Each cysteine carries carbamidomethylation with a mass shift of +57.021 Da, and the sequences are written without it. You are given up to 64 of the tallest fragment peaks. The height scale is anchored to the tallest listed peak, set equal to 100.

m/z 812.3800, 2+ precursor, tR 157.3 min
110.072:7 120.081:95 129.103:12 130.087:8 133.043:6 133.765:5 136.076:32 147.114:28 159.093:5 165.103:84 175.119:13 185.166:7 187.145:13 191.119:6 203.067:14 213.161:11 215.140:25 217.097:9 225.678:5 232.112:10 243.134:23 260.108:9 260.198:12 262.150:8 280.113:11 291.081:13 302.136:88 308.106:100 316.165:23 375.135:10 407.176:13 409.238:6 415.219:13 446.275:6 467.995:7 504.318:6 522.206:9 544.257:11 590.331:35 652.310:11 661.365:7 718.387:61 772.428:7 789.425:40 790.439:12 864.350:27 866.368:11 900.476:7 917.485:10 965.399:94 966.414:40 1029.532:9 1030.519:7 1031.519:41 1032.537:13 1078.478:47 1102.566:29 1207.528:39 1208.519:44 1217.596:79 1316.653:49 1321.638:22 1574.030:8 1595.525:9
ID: FCVDANQAGAGSWLK (prob. 90%)
Elemental formula: C71H106N20O22S
Theoretical neutral mass: 1622.7511 Da
Matched intensity: 45%
Bond coverage: 12 of 14
Species: Homo sapiens
Order not fixed by the main ion series: F1-C2, G11-S12
Peak annotations: 308.11 (b(2)) | 120.08 (immonium F) | 1217.60 (y(12)) | 718.39 (y(7)) | 1316.65 (y(13)) | 1031.52 (y(10)) | 789.43 (y(8)) | 590.33 (y(5)) | 1102.57 (y(11)) | 147.11 (y(1)) | 407.18 (b(3)) | 260.20 (y(2)) | 129.10 (y(1)-H2O) | 280.11 (a(2)) | 375.14 (CVD internal) | 917.49 (y(9)) | 232.11 (CV-CO internal) | 522.21 (b(4)) | 260.11 (CV internal) | 130.09 (y(1)-NH3) | 661.37 (y(6)) | 446.28 (y(3)) | 133.04 (immonium C(cam)) | 159.09 (immonium W)

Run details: The analysed material came from Homo sapiens. Recorded for this sample: strain: HEK293T; material: cells; method: Q Exactive, data-dependent MS/MS. Protease for the digest: trypsin. Spectra were acquired by HCD fragmentation.